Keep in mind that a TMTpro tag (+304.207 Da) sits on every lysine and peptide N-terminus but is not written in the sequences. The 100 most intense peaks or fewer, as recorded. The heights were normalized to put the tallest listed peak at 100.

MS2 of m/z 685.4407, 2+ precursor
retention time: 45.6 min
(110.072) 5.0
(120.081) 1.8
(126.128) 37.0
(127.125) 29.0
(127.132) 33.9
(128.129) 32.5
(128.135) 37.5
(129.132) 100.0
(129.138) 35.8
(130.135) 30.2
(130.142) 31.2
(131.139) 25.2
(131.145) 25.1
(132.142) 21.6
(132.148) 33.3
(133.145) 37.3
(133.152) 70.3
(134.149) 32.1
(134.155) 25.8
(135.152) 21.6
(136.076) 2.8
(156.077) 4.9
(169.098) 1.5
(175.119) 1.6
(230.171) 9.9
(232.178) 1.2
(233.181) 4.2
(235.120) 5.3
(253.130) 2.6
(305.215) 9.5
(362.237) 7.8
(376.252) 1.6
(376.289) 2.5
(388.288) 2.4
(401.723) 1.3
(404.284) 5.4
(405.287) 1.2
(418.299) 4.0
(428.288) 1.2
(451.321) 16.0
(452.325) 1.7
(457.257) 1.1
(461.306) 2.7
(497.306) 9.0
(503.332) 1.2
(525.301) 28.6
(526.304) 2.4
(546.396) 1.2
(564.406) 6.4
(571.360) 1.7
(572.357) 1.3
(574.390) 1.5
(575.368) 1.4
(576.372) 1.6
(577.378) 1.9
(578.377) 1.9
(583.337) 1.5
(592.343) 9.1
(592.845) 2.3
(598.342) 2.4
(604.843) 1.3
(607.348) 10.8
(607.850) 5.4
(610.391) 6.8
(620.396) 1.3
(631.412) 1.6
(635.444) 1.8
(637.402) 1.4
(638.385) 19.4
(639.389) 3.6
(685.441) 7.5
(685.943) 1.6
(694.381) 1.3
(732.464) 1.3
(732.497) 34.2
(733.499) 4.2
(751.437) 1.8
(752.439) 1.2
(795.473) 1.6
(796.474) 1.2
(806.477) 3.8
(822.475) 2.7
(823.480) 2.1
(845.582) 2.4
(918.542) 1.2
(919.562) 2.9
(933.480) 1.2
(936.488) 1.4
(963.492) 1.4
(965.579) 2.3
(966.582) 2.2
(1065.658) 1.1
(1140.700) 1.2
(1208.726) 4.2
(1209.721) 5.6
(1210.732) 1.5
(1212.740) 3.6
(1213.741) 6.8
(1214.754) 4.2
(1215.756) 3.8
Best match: GYIPALK 99%
Chemical formula: C53[13C]14H110N10[15N]4O15 | Calculated monoisotopic mass: 1368.8626 Da | Error: +3.1 ppm | Share of listed intensity explained: 84% | Bonds covered: 6 of 6 | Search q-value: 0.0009 | Protein: Peroxisomal membrane protein 4 (Pxmp4, Q9JJW0) | Location: 146-152 | Measured neutral mass: 1368.867 Da
Fragment annotation: reporter ion 126.128, reporter ion 127.125, reporter ion 127.132, reporter ion 128.129, reporter ion 128.135, reporter ion 129.132, reporter ion 129.138, reporter ion 130.135, reporter ion 130.142, reporter ion 131.139, reporter ion 131.145, reporter ion 132.142, reporter ion 132.148, reporter ion 133.145, reporter ion 133.152, reporter ion 134.149, reporter ion 134.155, reporter ion 135.152, immonium Y 136.076, int. PA 169.098, tag ion 305.215, b1 362.237, y1 451.321, y1 M+1 452.325, a2 497.306, b2 525.301, b2 M+1 526.304, y2-H2O 546.396, y2 564.406, a3 610.391, y3 635.444, b3 638.385, b3 M+1 639.389, precursor(2+) 685.441, precursor(2+) M+1 685.943, y4 732.497, y4 M+1 733.499, b5 806.477, y5 845.582, b6 919.562

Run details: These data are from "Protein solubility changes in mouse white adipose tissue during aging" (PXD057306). Sample organism: Mus musculus. The sample: run type: fraction series; material: white adipose tissue; fraction: basic pH reverse phase fraction 40. The digestion used trypsin. Recorded with HCD fragmentation (instrument: Q Exactive HF).